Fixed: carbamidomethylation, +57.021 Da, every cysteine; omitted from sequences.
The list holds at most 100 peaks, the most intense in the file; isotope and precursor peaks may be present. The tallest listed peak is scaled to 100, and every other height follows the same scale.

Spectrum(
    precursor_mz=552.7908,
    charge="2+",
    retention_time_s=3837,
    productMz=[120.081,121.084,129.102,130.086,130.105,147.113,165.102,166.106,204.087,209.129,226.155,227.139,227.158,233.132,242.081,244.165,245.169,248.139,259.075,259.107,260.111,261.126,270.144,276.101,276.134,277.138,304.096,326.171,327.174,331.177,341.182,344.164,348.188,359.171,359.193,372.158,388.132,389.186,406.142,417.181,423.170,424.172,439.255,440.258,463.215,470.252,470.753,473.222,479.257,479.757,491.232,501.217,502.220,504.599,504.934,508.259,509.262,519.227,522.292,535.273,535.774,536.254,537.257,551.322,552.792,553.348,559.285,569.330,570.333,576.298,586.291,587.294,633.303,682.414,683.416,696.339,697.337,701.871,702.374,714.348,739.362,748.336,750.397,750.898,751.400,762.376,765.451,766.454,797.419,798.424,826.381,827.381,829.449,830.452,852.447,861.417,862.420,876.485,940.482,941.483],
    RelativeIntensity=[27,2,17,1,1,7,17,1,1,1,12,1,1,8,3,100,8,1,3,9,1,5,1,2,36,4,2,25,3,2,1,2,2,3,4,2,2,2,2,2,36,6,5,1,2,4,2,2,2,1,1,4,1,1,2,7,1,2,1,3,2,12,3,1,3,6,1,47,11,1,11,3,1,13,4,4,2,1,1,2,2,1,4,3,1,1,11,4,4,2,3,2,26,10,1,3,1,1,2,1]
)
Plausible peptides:
* FQM(ox)IPLDPK: high, 99%
Modifications: oxidation on M3
Elemental formula: C51H81N11O14S
Monoisotopic mass: 1103.5685 Da
Cleavages seen: 8 of 8
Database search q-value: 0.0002
Protein match: Thrombospondin-1 (THBS1, P07996)
Organism: Homo sapiens
Precursor neutral mass: 1103.567 Da
Order taken from the database: none
Marked peaks: immonium F at 120.081, immonium F isotope at 121.084, y1-H2O at 129.102, y1-NH3 at 130.086, y1-H2O isotope at 130.105, y1 at 147.113, y2-H2O at 226.155, y2-NH3 at 227.139, y2-H2O isotope at 227.158, internal M(ox)I-CO at 233.132, y2 at 244.165, y2 isotope at 245.169, a2 at 248.139, b2-NH3 at 259.107, b2-NH3 isotope at 260.111, internal M(ox)I at 261.126, internal QM(ox) at 276.101, b2 at 276.134, b2 isotope at 277.138, internal PLD at 326.171, internal PLD isotope at 327.174, y3-H2O at 341.182, b3-CH4SO at 359.171, y3 at 359.193, internal QM(ox)I at 389.186, b3-NH3 at 406.142, b3 at 423.170, b3 isotope at 424.172, internal IPLD at 439.255, internal IPLD isotope at 440.258, y8-H2O++ at 470.252, y8-H2O++ isotope at 470.753, y8++ at 479.257, y8++ isotope at 479.757, a4 at 508.259, a4 isotope at 509.262, b4-NH3 at 519.227, b4 at 536.254, b4 isotope at 537.257, precursor++ at 552.792, y5 at 569.330, y5 isotope at 570.333, b5 at 633.303, y6 at 682.414, y6 isotope at 683.416, y7-CH4SO at 765.451, y7-CH4SO isotope at 766.454, b7-CH4SO at 797.419, b7-CH4SO isotope at 798.424, y7 at 829.449, y7 isotope at 830.452, b7 at 861.417, b7 isotope at 862.420, y8-NH3 at 940.482, y8-NH3 isotope at 941.483

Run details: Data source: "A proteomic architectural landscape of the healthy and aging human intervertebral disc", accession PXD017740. Organism of origin: Homo sapiens. Sample conditions: material: intervertebral disc; extract: 4M guanidine hydrochloride extract, tryptic peptides; fraction: high pH reversed-phase fraction 2. The protease here was trypsin. Note that the data were acquired on Orbitrap Fusion Lumos with HCD fragmentation.